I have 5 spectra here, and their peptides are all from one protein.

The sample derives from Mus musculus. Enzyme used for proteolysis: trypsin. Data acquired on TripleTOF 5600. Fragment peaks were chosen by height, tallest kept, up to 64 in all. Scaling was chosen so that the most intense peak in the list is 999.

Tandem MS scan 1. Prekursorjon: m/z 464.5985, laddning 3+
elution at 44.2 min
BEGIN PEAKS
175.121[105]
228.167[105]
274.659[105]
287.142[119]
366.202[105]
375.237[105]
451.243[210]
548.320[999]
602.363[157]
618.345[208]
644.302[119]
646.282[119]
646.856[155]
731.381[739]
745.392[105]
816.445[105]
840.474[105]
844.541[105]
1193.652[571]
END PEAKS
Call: VVFRDNIPYLR, confident, 99%
Assigned peaks:
175.121 → y1
548.320 → y4
274.659 → y4 2+
1193.652 → y9
646.856 → y10 2+
731.381 → b6
366.202 → b6 2+

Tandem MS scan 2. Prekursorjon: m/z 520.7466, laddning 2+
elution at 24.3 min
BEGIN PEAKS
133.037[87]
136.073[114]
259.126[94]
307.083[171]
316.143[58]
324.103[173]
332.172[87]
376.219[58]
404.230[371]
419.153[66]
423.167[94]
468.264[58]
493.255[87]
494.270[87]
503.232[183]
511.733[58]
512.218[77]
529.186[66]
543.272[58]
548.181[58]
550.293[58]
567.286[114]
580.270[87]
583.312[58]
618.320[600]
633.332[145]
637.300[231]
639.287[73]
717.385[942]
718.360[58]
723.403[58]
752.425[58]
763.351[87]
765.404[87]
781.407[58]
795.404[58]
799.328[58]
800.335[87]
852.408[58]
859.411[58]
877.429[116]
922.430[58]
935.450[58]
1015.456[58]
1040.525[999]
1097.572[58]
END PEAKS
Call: YC(cam)VVDTGAR, confident, 99%
Assigned peaks:
404.230 → y4
618.320 → y6
717.385 → y7
877.429 → y8
324.103 → b2
423.167 → b3
859.411 → y8-H2O
511.733 → precursor-H2O 2+
136.073 → immonium Y

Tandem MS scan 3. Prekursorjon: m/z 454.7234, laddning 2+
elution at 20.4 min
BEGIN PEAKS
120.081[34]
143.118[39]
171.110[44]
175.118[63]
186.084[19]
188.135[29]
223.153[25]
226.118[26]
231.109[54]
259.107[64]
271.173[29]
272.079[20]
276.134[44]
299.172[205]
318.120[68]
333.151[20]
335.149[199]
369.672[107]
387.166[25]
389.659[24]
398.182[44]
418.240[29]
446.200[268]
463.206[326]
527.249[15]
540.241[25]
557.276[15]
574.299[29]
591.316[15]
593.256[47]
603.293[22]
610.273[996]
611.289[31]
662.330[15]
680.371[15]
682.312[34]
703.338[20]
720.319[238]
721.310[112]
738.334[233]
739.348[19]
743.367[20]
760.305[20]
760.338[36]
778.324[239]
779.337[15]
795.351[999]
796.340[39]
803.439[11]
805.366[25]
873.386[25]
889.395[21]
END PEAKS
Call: LGQFQC(cam)R, confident, 99%
Assigned peaks:
175.118 → y1
335.149 → y2
463.206 → y3
610.273 → y4
738.334 → y5
369.672 → y5 2+
795.351 → y6
398.182 → y6 2+
171.110 → b2
299.172 → b3
574.299 → b5
318.120 → y2-NH3
593.256 → y4-NH3
721.310 → y5-NH3
778.324 → y6-NH3
557.276 → b5-NH3
143.118 → a2
271.173 → a3
276.134 → QF internal
120.081 → immonium F

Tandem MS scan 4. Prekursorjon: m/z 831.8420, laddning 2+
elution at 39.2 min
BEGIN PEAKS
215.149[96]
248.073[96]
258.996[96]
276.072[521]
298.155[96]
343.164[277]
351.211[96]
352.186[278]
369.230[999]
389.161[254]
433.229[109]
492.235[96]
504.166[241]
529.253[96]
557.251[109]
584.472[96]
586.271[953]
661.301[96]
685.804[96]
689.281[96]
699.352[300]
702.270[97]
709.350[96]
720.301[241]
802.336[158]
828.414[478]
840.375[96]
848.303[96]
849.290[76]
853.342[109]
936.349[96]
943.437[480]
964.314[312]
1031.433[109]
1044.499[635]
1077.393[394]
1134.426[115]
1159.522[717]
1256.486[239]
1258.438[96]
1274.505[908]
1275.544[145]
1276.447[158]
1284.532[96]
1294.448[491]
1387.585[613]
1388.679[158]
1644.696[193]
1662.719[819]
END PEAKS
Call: DC(cam)LDDTDEIGC(cam)PPR, confident, 99%
Assigned peaks:
369.230 → y3
529.253 → y4
586.271 → y5
699.352 → y6
828.414 → y7
943.437 → y8
1159.522 → y10
504.166 → b4
964.314 → b8
1077.393 → b9
1134.426 → b10
1294.448 → b11
351.211 → y3-H2O
685.804 → y12-NH3 2+
1276.447 → b11-H2O
248.073 → a2

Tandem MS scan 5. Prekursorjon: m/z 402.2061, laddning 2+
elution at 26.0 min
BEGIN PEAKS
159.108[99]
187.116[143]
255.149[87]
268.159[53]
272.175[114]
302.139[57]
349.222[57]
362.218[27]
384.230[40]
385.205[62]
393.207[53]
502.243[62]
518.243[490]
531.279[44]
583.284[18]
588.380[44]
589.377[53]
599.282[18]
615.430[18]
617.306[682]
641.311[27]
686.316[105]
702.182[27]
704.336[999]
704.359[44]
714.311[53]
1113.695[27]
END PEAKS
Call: VSVDMPR, confident, 99%
Assigned peaks:
272.175 → y2
518.243 → y4
617.306 → y5
704.336 → y6
255.149 → y2-NH3
385.205 → y3-H2O
686.316 → y6-H2O
393.207 → precursor-H2O 2+

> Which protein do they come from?
Low-density lipoprotein receptor-related protein 2 (Lrp2, A2ARV4).